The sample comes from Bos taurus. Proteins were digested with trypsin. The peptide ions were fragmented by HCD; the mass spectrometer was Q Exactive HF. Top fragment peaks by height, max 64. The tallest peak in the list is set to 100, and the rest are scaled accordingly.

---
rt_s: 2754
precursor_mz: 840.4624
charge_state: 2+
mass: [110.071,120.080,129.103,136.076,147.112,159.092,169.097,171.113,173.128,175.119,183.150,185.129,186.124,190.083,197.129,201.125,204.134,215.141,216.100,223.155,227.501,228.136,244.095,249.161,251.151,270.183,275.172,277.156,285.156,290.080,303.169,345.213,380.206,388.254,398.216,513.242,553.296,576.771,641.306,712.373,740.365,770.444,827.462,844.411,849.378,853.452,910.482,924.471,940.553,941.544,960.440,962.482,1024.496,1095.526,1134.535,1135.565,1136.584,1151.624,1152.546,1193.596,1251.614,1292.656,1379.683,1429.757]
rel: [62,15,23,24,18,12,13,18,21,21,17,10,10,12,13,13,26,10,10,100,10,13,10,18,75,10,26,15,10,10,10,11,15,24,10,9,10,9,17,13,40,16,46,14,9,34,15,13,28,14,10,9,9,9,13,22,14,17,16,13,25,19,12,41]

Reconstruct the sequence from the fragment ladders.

The precursor, m/z 840.4624 with charge state 2+, has neutral mass 1678.910 Da.

Reading from the C-terminal end, the y series starts at water plus a proton (19.018):
y1 147.112: +128.094 = K
y2 204.134: +57.022 = G
y3 275.172: +71.038 = A
y4 388.254: +113.082 = L/I
y(n) 770.444: +382.190 = an unassigned stretch
y(n) 827.462: +57.018 = G
y(n) 940.553: +113.091 = L/I
y(n) 1429.757: +489.204 = an unassigned stretch
The whole peptide (MH+) lies 250.16 above the last y ion, matching a gap that could be H + L/I

The b series is read from the N-terminus and starts from a proton (1.007):
b2 251.151: +250.144 = a gap that could be H + L/I
b3 398.216: +147.065 = F
b4 513.242: +115.026 = D
b5 641.306: +128.064 = Q
b6 740.365: +99.059 = V
b7 853.452: +113.087 = L/I
b8 910.482: +57.030 = G
b10 1136.584: +226.102 = a gap that could be E + P
b11 1193.596: +57.012 = G
b12 1292.656: +99.060 = V

That gives {250.144}FDQVLG{226.102}GVLAGK; these steps do not settle the rest. Read L as L or I.

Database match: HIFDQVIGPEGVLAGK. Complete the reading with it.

250.144 = HI (calculated 250.143)
226.102 = PE (calculated 226.095)
The whole peptide comes to 1678.904 Da, against 1678.910 measured.

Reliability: 99%
Fragment annotation: a2 223.16 | b2 251.15 | H immonium 110.07 | y9 827.46 | y14 1429.76 | b6 740.37 | b7 853.45 | y10 940.55 | y2 204.13 | y3 275.17 | y4 388.25 | y1-H2O 129.10 | b12 1292.66 | int IG 171.11 | y1 147.11 | b5 641.31 | y8 770.44 | b8 910.48 | b3-H2O 380.21 | F immonium 120.08 | b10 1136.58 | b11 1193.60 | int QV 228.14 | a6 712.37 | int VIG 270.18 | b3 398.22 | y2-H2O 186.12 | int LA 185.13 | b4 513.24